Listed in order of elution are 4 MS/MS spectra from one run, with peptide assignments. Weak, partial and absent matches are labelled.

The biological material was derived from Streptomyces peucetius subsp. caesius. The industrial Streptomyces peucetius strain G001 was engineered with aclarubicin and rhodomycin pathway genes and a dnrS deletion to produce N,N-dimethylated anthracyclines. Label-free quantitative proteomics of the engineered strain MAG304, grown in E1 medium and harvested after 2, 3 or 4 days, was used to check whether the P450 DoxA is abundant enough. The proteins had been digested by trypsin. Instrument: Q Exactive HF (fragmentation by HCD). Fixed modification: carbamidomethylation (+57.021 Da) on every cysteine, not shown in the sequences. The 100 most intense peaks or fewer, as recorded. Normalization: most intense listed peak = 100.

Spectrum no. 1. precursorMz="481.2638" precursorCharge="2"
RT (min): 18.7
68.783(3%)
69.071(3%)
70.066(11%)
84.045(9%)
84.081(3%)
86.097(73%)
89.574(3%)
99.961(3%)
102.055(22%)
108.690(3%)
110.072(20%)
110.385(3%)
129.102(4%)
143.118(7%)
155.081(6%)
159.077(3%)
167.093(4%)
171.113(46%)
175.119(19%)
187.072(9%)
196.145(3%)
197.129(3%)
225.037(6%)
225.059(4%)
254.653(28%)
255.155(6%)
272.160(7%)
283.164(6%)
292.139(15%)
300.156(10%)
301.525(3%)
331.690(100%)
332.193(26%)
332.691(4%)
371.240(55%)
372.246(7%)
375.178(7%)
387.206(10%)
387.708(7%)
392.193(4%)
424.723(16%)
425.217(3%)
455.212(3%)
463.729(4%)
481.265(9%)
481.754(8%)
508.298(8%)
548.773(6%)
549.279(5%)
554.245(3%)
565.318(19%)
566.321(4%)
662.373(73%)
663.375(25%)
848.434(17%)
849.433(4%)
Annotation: 175.119 is y1 +R | 371.240 is y3 +PV | 508.298 is y4 +H | 254.653 is y4^2 | 565.318 is y5 +G | 283.164 is y5^2 | 662.373 is y6 +P | 331.690 is y6^2 | 848.434 is y8 +GE | 424.723 is y8^2 | 171.113 is b2 +IG | 300.156 is b3 +E | 387.206 is y7-H2O^2 | 143.118 is a2 | 272.160 is a3 | 481.265 is precursor^2 | 155.081 is PG internal | 159.077 is GE-CO internal | 187.072 is GE internal | 197.129 is PV internal | 292.139 is PGH internal | 70.066 is Imm-P | 84.045 is Imm-E-H2O | 86.097 is Imm-L/I | 102.055 is Imm-E | 110.072 is Imm-H | 255.155 is y4^2 isotope | 332.193 is y6^2 isotope | 332.691 is y6^2 2nd isotope | 372.246 is y3 isotope | 387.708 is y7-H2O^2 isotope | 566.321 is y5 isotope | 663.375 is y6 isotope | 849.433 is y8 isotope
Proposed sequence: IGEPGHPVR
Confidence in the match: 99%
Not ruled out: none close
Modifications: none | Monoisotopic mass: 960.5141 Da | Matched intensity: 89% | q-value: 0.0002 | From protein: Pyruvate carboxylase (OGH68_01335, A0ABY6HZW2) | Location: 51-59 | Order not shown by the fragments: P7-V8

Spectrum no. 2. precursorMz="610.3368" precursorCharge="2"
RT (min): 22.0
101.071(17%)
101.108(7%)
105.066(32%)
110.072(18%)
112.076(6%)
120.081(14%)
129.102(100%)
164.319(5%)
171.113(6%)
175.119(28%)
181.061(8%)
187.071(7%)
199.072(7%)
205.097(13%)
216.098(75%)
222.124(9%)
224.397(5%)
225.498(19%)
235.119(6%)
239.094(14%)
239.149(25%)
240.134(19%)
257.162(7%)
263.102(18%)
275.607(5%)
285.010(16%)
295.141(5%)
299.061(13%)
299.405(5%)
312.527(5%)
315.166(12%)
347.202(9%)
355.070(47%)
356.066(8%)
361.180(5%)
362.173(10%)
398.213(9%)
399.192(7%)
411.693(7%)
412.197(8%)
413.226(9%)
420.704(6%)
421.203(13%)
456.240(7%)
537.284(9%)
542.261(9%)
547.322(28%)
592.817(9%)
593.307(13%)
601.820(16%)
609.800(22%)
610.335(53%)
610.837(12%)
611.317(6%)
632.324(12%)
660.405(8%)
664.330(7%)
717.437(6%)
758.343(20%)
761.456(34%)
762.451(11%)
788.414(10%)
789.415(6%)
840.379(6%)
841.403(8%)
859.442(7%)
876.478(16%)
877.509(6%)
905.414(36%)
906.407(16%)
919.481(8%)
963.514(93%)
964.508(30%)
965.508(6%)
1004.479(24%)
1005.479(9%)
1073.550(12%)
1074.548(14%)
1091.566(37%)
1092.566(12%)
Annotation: 175.119 is y1 +R | 347.202 is y3 +AT | 547.322 is y5 +TV | 660.405 is y6 +I | 761.456 is y7 +T | 876.478 is y8 +D | 963.514 is y9 +S | 1091.566 is y10 +Q | 257.162 is b2 +KQ | 1073.550 is y10-H2O | 1074.548 is y10-NH3 | 537.284 is y10-H2O^2 | 239.149 is b2-H2O | 240.134 is b2-NH3 | 542.261 is b5-H2O | 101.108 is a1 | 601.820 is precursor-NH3^2 | 610.335 is precursor^2 | 101.071 is Imm-Q | 610.837 is precursor^2 isotope | 1092.566 is y10 isotope
Proposed sequence: KQSDTITVATR
Confidence in the match: 99%
Not ruled out: none close
Modifications: none | Monoisotopic mass: 1218.6568 Da | Matched intensity: 36% | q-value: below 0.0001 | From protein: DUF6333 family protein (OGH68_24930, A0ABY6IBK0) | Location: 67-77 | Order not shown by the fragments: T7-V8, A9-T10
Looks chimeric with: SQVFSEETHR/2 at m/z 610.29, with 216.098 is b2 | 315.166 is b3 | 413.226 is y3 | 758.343 is y6 | 905.414 is y7 | 1004.479 is y8

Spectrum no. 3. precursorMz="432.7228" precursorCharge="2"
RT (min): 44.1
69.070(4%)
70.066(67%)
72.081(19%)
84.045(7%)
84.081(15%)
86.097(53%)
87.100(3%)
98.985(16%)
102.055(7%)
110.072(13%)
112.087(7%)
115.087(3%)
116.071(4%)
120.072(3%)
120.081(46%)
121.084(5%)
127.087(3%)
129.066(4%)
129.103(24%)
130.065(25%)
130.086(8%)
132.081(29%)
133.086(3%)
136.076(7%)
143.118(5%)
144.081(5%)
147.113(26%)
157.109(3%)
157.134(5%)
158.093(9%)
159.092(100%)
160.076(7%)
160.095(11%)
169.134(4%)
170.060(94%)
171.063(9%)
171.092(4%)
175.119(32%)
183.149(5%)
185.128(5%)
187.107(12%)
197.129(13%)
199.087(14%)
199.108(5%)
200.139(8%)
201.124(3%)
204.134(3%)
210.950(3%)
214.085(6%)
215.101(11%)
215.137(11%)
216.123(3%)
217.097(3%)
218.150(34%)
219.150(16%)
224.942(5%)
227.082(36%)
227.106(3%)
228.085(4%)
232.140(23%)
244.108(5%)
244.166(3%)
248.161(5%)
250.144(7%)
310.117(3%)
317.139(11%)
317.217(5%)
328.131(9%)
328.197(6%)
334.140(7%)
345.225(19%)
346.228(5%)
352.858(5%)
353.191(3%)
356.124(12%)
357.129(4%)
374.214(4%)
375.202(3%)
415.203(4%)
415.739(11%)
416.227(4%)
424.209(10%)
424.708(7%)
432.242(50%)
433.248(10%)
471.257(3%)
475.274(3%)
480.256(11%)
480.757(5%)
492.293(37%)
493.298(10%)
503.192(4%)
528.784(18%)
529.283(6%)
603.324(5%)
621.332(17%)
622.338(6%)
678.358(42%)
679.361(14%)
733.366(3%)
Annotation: 175.119 is y1 +R | 232.140 is y2 +G | 345.225 is y3 +L | 492.293 is y4 +F | 621.332 is y5 +E | 678.358 is y6 +G | 244.108 is b2 +WG | 157.109 is y1-H2O | 158.093 is y1-NH3 | 328.197 is y3-NH3 | 603.324 is y5-H2O | 424.209 is precursor-NH3^2 | 334.140 is GEF internal | 84.045 is Imm-E-H2O | 86.097 is Imm-L/I | 102.055 is Imm-E | 112.087 is Imm-R-NH3 | 120.081 is Imm-F | 159.092 is Imm-W | 87.100 is Imm-L/I isotope | 121.084 is Imm-F isotope | 160.095 is Imm-W isotope | 346.228 is y3 isotope | 424.708 is precursor-NH3^2 isotope | 493.298 is y4 isotope | 622.338 is y5 isotope | 679.361 is y6 isotope
Proposed sequence: WGEFLGR
Confidence in the match: 99%
Not ruled out: none close
Modifications: none | Monoisotopic mass: 863.4290 Da | Matched intensity: 38% | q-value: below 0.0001 | Order not shown by the fragments: none

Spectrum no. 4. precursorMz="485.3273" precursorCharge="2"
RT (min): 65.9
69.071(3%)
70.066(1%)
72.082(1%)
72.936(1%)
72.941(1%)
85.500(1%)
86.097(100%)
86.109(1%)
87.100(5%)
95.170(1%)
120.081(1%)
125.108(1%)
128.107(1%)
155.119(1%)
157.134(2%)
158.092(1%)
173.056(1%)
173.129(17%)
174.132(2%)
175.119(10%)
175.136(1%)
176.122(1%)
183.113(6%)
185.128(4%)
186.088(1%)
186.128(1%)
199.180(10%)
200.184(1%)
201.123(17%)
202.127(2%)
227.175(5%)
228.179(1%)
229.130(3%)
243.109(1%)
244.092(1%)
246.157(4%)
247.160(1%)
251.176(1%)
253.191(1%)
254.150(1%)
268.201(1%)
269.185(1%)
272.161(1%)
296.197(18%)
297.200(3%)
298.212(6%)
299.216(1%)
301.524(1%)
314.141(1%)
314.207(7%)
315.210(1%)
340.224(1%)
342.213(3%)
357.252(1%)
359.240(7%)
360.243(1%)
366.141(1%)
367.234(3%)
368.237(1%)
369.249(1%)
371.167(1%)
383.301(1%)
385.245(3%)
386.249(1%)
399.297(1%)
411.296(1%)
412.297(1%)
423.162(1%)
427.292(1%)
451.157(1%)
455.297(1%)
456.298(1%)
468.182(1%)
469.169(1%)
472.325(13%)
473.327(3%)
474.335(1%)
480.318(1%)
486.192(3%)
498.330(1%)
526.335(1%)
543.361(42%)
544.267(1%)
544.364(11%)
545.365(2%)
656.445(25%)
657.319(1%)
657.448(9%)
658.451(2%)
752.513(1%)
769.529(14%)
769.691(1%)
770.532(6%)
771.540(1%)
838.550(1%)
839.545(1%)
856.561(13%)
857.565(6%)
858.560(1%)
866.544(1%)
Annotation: 175.119 is y1 +R | 246.157 is y2 +A | 359.240 is y3 +L | 472.325 is y4 +L | 543.361 is y5 +A | 656.445 is y6 +L | 769.529 is y7 +L | 856.561 is y8 +S | 201.123 is b2 +IS | 314.207 is b3 +L | 427.292 is b4 +L | 498.330 is b5 +A | 158.092 is y1-NH3 | 229.130 is y2-NH3 | 342.213 is y3-NH3 | 455.297 is y4-NH3 | 526.335 is y5-NH3 | 838.550 is y8-H2O | 183.113 is b2-H2O | 296.197 is b3-H2O | 480.318 is b5-H2O | 173.129 is a2 | 399.297 is a4 | 157.134 is LA-CO internal | 185.128 is LA internal | 199.180 is LL-CO internal | 227.175 is LL internal | 298.212 is LLA internal | 369.249 is ALLA internal | 385.245 is SLLA internal | 411.296 is LLAL internal | 86.097 is Imm-L/I | 87.100 is Imm-L/I isotope | 174.132 is a2 isotope | 175.136 is a2 2nd isotope | 176.122 is y1 isotope | 200.184 is LL-CO internal isotope | 202.127 is b2 isotope | 228.179 is LL internal isotope | 247.160 is y2 isotope | 297.200 is b3-H2O isotope | 299.216 is LLA internal isotope | 315.210 is b3 isotope | 360.243 is y3 isotope | 386.249 is SLLA internal isotope | 412.297 is LLAL internal isotope | 456.298 is y4-NH3 isotope | 473.327 is y4 isotope | 474.335 is y4 2nd isotope | 544.364 is y5 isotope | 545.365 is y5 2nd isotope | 657.448 is y6 isotope | 658.451 is y6 2nd isotope | 770.532 is y7 isotope | 771.540 is y7 2nd isotope | 857.565 is y8 isotope
Proposed sequence: ISLLALLAR
Confidence in the match: 70%
Not ruled out: ISLIALLAR (confidence 25%)
I/L variants: identical fragment masses.